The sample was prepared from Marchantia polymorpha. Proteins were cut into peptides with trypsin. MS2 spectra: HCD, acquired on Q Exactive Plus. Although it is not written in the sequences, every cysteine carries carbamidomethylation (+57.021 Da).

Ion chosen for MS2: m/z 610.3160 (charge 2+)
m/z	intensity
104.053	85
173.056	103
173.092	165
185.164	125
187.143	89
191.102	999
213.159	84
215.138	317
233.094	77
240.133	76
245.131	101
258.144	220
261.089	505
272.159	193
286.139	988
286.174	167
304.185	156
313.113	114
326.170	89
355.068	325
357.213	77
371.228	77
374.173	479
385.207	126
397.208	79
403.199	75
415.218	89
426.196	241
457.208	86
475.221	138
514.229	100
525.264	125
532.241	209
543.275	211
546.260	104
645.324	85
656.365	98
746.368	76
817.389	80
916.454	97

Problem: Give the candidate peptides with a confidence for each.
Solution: {"GDIVSAIMELTA": "99%"}

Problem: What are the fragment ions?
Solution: 191.102 y2 | 286.139 b3 | 261.089 int ME | 374.173 int IME | 215.138 int LT | 258.144 a3 | 543.275 b6 | 272.159 int SAI | 286.174 y3-H2O | 173.092 y2-H2O | 304.185 y3 | 475.221 int MELT | 385.207 b4 | 185.164 int IV-CO | 525.264 b6-H2O | 546.260 y5-H2O | 173.056 b2 | 245.131 int IM | 656.365 b7 | 916.454 b9 | 415.218 y4-H2O | 187.143 int LT-CO | 104.053 imm M | 213.159 int IV | 357.213 a4 | 233.094 int ME-CO | 371.228 int IVSA | 403.199 int SAIM

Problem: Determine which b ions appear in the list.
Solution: b2, b3, b4, b6, b7 and b9.

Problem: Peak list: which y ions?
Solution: y2 and y3.

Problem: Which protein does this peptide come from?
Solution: NAC-A/B domain-containing protein (AXG93_1406s1270, A0A176W222), residues 194 to 205.